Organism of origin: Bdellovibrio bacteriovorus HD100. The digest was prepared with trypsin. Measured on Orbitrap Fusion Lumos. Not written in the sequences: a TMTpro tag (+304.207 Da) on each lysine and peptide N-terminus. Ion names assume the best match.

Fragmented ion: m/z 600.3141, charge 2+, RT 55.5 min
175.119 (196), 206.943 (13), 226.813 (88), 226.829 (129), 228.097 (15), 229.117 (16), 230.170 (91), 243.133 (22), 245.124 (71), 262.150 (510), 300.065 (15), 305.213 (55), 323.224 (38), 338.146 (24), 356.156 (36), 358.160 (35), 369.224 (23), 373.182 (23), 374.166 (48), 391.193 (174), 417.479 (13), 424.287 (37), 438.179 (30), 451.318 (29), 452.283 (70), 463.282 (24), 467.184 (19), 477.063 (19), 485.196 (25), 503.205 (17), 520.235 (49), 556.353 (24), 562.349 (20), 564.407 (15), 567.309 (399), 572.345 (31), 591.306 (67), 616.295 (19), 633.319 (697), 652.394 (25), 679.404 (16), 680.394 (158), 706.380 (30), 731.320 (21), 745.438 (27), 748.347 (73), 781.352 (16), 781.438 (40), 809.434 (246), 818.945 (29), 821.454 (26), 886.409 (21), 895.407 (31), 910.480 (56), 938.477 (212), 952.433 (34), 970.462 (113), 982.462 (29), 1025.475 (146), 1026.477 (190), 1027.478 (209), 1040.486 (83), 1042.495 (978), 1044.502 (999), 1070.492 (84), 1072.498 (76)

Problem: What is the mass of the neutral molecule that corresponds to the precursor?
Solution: The expression (m/z − 1.00728) × 2 evaluates to 1198.614 Da.

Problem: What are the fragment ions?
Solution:
y1	175.119
y2	262.150
y3	391.193
y4	520.235
y5	633.319
y6	748.347
b1	452.283
b2	567.309
b3	680.394
b4	809.434
b5	938.477
y2-NH3	245.124
y3-H2O	373.182
y3-NH3	374.166
y4-NH3	503.205
y5-NH3	616.295
y6-NH3	731.320
a1	424.287
a3	652.394
a4	781.438
a5	910.480
precursor-H2O++	591.306
internal-DL	229.117
internal-LE	243.133
internal-DLE	358.160
intact tag	305.213

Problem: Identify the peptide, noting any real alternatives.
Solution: FDLEESR
Reliability: 99%

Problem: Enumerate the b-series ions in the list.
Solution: b1, b2, b3, b4 and b5.

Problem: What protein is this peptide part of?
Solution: EcxA zinc-binding domain-containing protein (Bd3137, Q6MIL8), residues 456 to 462.

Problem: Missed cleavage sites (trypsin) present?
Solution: It has none.

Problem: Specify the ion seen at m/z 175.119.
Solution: It is y1 at m/z 175.119: the last residue (R), charge 1+.